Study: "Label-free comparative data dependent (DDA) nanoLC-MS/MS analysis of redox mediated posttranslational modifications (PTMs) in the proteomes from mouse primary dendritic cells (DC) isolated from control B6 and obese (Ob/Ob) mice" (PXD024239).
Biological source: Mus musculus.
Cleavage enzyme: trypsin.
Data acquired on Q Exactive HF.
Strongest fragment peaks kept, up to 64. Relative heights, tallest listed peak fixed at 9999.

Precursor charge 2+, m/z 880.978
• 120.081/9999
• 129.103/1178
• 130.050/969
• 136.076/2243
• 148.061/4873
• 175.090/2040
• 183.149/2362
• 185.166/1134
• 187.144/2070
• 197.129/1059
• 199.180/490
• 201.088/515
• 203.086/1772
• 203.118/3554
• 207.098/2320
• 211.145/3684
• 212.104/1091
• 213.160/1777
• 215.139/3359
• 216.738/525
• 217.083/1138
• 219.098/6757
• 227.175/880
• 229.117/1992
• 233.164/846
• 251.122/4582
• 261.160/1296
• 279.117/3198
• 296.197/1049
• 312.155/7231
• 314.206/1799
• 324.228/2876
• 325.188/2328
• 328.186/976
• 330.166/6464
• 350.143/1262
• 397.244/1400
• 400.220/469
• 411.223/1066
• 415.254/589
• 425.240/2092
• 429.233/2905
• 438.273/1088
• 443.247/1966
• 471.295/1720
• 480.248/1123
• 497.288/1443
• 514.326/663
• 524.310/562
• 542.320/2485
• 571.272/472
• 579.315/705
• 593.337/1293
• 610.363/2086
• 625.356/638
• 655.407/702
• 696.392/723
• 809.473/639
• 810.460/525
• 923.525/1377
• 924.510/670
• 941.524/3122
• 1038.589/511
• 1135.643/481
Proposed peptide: LDTLVLTANPLIFMAE, near certain, 99%
Molecular formula: C81H133N17O24S; Monoisotopic mass: 1759.9430 Da; Matched intensity: 82%; Protein: CD180 antigen (Cd180, Q62192); Location: 103-118; Taxon: Mus musculus; Neutral mass: 1759.941 Da
Explained peaks: Imm-F = 120.081; y(1)-H2O = 130.050; y(1) = 148.061; int(MA-CO) = 175.090; int(PL-CO) = 183.149; int(LV-CO) = 185.166; int(TL-CO) = 187.144; int(TL-H2O) = 197.129; int(LI-CO) = 199.180; y(2)-H2O = 201.088; int(MA) = 203.086; int(PL) = 211.145; int(NP) = 212.104; int(LV) = 213.160; int(TL) = 215.139; int(DT) = 217.083; y(2) = 219.098; int(LI) = 227.175; b(2) = 229.117; int(IF-CO) = 233.164; int(FM-CO) = 251.122; int(IF) = 261.160; int(FM) = 279.117; int(TLV-H2O) = 296.197; b(3)-H2O = 312.155; int(TLV) = 314.206; int(PLI) = 324.228; int(NPL) = 325.188; b(3) = 330.166; y(3) = 350.143; int(LTAN) = 400.220; a(4) = 415.254; b(4)-H2O = 425.240; int(DTLV) = 429.233; int(NPLI) = 438.273; b(4) = 443.247; int(PLIF) = 471.295; a(5) = 514.326; b(5)-H2O = 524.310; b(5) = 542.320; b(6) = 655.407; b(8)-H2O = 809.473; b(9)-H2O = 923.525; b(9)-NH3 = 924.510; b(9) = 941.524; b(10) = 1038.589